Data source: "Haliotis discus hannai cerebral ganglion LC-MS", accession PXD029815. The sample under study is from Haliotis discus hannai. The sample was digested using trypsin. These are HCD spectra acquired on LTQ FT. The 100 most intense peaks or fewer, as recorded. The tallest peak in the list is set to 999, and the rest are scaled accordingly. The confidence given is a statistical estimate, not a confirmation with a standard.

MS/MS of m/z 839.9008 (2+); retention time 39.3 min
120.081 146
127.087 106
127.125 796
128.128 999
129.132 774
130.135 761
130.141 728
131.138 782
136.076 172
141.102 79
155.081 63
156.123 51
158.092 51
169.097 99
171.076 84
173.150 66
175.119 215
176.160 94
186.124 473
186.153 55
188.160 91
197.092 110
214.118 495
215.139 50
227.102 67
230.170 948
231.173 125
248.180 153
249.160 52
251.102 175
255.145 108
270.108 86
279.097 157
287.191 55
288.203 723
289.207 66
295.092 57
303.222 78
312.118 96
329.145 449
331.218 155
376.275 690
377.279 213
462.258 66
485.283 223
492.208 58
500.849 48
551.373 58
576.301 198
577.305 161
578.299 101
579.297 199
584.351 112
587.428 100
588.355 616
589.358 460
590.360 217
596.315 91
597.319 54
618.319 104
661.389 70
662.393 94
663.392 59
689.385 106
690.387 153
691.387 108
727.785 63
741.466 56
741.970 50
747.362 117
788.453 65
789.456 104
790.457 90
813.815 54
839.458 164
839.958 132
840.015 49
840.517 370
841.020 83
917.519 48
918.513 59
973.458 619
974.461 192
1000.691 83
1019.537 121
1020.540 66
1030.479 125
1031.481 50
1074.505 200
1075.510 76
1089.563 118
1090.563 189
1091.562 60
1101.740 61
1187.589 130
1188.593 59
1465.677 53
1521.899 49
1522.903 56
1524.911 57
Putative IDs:
1. NVDYLTPEETNDLR - 99%
PTMs: none
Molecular formula: C71H111N19O28
Calculated mass: 1677.7846 Da
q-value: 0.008
Precursor neutral mass: 1677.787 Da
Assigned peaks: 127.125 -> reporter, 128.128 -> reporter, 129.132 -> reporter, 130.135 -> reporter, 130.141 -> reporter, 131.138 -> reporter, 136.076 -> immonium Y, 158.092 -> y1-NH3, 175.119 -> y1, 186.124 -> a2, 197.092 -> b2-NH3, 214.118 -> b2, 288.203 -> y2, 289.207 -> y2+i, 312.118 -> b3-NH3, 329.145 -> b3, 492.208 -> b4, 618.319 -> y5, 747.362 -> y6, 973.458 -> y8, 974.461 -> y8+i, 1074.505 -> y9, 1075.510 -> y9+i, 1187.589 -> y10, 1188.593 -> y10+i, 1465.677 -> y12